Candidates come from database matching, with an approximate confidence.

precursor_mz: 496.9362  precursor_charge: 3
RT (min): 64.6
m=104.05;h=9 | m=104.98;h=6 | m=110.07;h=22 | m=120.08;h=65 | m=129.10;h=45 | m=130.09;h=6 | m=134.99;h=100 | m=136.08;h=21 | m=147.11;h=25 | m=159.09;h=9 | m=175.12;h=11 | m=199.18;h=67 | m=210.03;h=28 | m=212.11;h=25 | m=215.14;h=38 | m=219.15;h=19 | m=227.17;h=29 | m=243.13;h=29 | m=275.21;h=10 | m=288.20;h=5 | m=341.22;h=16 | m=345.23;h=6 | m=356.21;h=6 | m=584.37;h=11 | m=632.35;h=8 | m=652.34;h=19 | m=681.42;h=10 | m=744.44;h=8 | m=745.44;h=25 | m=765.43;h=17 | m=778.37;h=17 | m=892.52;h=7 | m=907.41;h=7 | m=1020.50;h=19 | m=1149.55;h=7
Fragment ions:
mz,ion
147.11,y1
275.21,y2
778.37,y6
907.41,y7
1020.50,y8
1149.55,y9
227.17,b2
129.10,y1-H2O
130.09,y1-NH3
199.18,a2
356.21,internal LIE
159.09,W immonium
Best hit: LLIELEDWSDKK [almost certain]
Mods: none
Formula: C68H109N15O22
Error: -0.3 ppm
Share of listed intensity explained: 33%
Cleavages seen: 7 of 11
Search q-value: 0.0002
Organism: Homo sapiens
Residues the ladder does not order: D7-D10

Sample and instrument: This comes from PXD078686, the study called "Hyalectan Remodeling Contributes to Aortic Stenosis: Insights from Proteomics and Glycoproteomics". The sample originates from Homo sapiens. Experimental condition: material: aortic valve leaflet; extract: 4 M guanidine hydrochloride extract (core matrisome), deglycosylated. The digestion used trypsin. Run on Q Exactive HF, fragmented with HCD.